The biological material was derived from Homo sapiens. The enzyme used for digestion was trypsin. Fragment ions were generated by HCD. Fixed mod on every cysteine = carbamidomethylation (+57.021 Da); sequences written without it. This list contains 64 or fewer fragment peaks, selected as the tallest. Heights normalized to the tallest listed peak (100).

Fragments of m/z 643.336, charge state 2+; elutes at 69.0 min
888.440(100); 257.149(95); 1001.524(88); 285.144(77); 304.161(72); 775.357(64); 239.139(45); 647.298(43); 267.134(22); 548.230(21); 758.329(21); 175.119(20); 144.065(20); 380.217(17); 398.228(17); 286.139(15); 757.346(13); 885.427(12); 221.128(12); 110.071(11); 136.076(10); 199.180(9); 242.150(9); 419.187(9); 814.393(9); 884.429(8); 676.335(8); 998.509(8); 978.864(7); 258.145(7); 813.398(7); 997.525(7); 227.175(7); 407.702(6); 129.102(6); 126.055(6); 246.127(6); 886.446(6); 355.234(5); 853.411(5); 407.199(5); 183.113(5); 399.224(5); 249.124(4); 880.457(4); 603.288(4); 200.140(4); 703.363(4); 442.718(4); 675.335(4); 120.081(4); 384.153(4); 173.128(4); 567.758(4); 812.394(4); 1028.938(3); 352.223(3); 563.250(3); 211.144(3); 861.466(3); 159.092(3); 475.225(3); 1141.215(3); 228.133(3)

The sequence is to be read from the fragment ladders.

The precursor sits at m/z 643.336 with charge 2+, so the neutral mass is 1284.657 Da.

y series, C-terminal end first, starting from the mass of water plus a proton (19.018):
y1 175.119: +156.101 = R
y2 304.161: +129.042 = E
y3 419.187: +115.026 = D
y4 548.230: +129.043 = E
y5 647.298: +99.068 = V
y6 775.357: +128.059 = Q
y7 888.440: +113.083 = L/I
y8 1001.524: +113.084 = L/I
Between the last y ion and the whole peptide (MH+): 284.14 = maybe F + H, or Q + R; order not shown

b ions: N-terminus first, starting mass one proton (1.007):
b2 285.144: +284.137 = maybe F + H; order not shown
b3 398.228: +113.084 = L/I

That gives <gap 284.137>LLQVEDER; these steps do not settle the rest. Read L as L or I.

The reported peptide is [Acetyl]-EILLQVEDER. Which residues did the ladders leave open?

Gap 284.137 -> [Acetyl]-EI (284.137)
The peptide's calculated mass is 1284.656 Da.

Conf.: 0.99
Interpreted peaks:
144.065,a1
175.119,y1
199.180,internal IL-CO
200.140,internal QV-CO
227.175,internal IL
228.133,internal QV
242.150,internal LQ
257.149,a2
267.134,b2-H2O
285.144,b2
304.161,y2
355.234,internal LLQ
380.217,b3-H2O
398.228,b3
419.187,y3
548.230,y4
647.298,y5
757.346,y6-H2O
758.329,y6-NH3
775.357,y6
888.440,y7
1001.524,y8